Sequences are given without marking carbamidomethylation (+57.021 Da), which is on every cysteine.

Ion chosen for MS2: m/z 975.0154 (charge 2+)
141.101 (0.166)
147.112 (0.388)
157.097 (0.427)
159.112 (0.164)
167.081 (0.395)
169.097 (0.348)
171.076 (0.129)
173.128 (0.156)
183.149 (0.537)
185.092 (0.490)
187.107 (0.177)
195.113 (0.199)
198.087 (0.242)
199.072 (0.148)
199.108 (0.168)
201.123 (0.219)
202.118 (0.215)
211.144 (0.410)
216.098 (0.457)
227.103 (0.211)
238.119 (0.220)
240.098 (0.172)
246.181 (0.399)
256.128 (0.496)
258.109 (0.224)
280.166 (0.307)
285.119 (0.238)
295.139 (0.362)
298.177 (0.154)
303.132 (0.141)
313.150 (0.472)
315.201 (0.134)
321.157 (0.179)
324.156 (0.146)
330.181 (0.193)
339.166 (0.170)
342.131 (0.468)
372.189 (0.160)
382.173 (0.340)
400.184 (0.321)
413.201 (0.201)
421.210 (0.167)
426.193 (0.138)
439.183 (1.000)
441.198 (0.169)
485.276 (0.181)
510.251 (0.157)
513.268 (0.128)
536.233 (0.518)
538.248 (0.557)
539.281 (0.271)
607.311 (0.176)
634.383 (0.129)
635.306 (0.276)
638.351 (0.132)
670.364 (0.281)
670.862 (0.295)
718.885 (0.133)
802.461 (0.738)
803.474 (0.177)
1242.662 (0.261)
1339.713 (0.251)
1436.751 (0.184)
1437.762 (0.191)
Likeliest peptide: LPSQSPPPEDVPASTSLVK (confidence 0.75); else LPSQSPPPEDVPGSTSLIK (confidence 0.15); else LPSQSPPPDDIPASSSLIK (confidence 0.10)
More than one peptide fits the precursor and some of the fragments.
Observed mass: 1948.016 Da
Peaks accounted for (best match): {"internal-PPED": 439.183, "y8+": 802.461, "internal-PPEDV": 538.248, "a2+": 183.149, "internal-PPPED": 536.233, "internal-PAS": 256.128, "internal-PSQ": 313.150, "internal-PED": 342.131, "b2+": 211.144, "y2+": 246.181, "y1+": 147.112, "internal-PSQ-H2O": 295.139, "internal-PSQS": 400.184, "b3-H2O+": 280.166, "y13++ M+1": 670.862, "y13++": 670.364, "internal-PPPEDV": 635.306, "y12+": 1242.662, "y13+": 1339.713, "internal-SQS-H2O": 285.119, "internal-PAS-H2O": 238.119, "y14+ M+1": 1437.762, "y14+": 1436.751, "a5+": 485.276, "internal-PEDV": 441.198, "internal-PPPE": 421.210, "b3+": 298.177, "internal-PPE": 324.156, "internal-SQS": 303.132, "y14++": 718.885, "y6+": 634.383, "b5+": 513.268}

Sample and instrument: The enzyme used for digestion was trypsin. These are HCD spectra.